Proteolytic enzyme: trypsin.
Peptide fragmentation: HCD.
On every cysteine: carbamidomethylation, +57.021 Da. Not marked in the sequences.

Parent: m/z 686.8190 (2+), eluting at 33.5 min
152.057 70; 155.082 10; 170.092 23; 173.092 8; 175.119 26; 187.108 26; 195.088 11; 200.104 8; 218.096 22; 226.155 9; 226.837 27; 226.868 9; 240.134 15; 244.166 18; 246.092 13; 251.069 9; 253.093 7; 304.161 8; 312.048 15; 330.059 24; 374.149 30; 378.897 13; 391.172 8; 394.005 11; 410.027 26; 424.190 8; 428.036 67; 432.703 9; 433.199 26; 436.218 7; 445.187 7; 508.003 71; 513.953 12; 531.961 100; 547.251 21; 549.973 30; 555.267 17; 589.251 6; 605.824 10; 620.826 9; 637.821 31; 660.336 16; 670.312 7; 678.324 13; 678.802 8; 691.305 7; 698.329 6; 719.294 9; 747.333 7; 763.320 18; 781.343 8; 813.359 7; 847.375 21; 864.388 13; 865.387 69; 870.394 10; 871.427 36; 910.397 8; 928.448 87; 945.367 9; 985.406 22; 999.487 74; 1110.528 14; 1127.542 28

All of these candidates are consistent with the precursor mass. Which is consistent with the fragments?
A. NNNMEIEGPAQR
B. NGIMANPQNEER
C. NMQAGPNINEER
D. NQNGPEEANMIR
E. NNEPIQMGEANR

C, that is, NMQAGPNINEER. b and y ions matched: 1 for A, 5 for B, 13 for C, 1 for D and 1 for E.

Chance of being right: 0.99
Fragment ions:
y1	175.12
y2	304.16
y3	433.20
y4	547.25
y5	660.34
y7	871.43
y7²⁺	436.22
y8	928.45
y9	999.49
y10	1127.54
b2	246.09
b3	374.15
b4	445.19
y10-NH3	1110.53
y10-H2O²⁺	555.27
a2	218.10